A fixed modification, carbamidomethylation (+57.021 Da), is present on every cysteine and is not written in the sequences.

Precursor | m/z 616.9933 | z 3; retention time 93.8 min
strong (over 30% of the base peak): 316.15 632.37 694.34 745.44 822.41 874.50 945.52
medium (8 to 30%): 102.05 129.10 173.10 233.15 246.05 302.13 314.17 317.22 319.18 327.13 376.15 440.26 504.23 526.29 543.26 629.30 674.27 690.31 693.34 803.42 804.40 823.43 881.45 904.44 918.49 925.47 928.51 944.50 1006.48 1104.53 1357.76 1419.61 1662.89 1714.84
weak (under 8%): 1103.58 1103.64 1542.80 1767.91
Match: GELKDM[Oxidation]LTAELSDILGK - firm, 99%
Molecular formula: C79H137N19O29S | Precursor mass error: +1.6 ppm | Matched intensity: 50% | Source protein: Protein S100 (LOC109073027, A0A9Q9YYY6) | Taxon: Cyprinus carpio
Matched peaks: 632.37 [y6]; 945.52 [y9]; 316.15 [internal LSD]; 874.50 [y8]; 745.44 [y7]; 129.10 [y1-H2O]; 302.13 [internal TAE]; 690.31 [b6]; 317.22 [y3]; 823.43 [b15(2+)]; 904.44 [b8]; 1104.53 [b10]; 1662.89 [y15]; 102.05 [immonium E]; 314.17 [internal AEL]; 928.51 [y9-NH3]

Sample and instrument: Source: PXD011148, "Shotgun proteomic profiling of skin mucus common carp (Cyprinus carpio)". The biological material was derived from Cyprinus carpio. The sample: material: skin mucus; treatment: non-exposed control; group: non-exposed control. Proteins were subjected to digestion with trypsin. These spectra were measured on TripleTOF 5600.